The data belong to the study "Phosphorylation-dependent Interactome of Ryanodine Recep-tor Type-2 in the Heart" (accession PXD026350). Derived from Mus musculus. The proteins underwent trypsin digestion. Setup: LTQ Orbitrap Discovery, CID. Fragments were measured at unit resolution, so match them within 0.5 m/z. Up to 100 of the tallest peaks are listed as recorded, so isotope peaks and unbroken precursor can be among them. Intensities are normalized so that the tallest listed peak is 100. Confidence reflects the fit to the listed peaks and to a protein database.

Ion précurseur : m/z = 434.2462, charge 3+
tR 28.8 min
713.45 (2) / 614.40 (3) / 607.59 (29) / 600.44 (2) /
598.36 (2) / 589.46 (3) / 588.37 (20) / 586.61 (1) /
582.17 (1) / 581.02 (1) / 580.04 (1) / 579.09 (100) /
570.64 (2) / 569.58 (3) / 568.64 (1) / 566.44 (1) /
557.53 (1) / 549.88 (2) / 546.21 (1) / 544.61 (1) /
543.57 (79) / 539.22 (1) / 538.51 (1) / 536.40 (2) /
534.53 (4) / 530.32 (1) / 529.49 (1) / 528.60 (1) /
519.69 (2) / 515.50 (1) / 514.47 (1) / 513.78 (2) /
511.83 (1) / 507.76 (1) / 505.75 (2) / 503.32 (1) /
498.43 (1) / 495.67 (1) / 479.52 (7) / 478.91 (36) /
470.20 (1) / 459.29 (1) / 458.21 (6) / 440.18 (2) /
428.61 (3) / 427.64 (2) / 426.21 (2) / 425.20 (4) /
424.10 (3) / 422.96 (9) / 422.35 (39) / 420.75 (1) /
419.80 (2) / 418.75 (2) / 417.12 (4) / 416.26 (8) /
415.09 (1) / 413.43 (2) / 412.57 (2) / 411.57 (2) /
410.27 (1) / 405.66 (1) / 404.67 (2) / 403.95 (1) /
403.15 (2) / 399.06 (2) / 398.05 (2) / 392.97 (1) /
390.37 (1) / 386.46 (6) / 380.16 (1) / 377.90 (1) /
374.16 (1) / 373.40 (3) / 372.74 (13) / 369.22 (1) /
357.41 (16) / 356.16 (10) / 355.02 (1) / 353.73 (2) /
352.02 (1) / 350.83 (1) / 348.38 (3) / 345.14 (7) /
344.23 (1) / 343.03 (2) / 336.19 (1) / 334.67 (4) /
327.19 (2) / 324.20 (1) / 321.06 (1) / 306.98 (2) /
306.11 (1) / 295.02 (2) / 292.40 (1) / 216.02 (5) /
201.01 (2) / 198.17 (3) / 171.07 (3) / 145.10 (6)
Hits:
#1 SGAELVRPGTSVK 99%
Modifications: none
Chemical formula: C55H97N17O19
Precursor mass error: +1.6 ppm
Cleavages seen: 7 of 12
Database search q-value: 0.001
Precursor neutral mass: 1299.717 Da
Order not fixed by the main ion series: P8-K13
Fragment assignments: y6 at 588.37, y7^2 at 372.74, y8^2 at 422.35, y9^2 at 478.91, y10^2 at 543.57, y11^2 at 579.09, y12^2 at 607.59, b2 at 145.10, b3 at 216.02, b4 at 345.14, b5 at 458.21, b7^2 at 357.41, y4-H2O at 416.26, b3-H2O at 198.17, b4-H2O at 327.19, b5-H2O at 440.18, b5+i at 459.29, y6+i at 589.46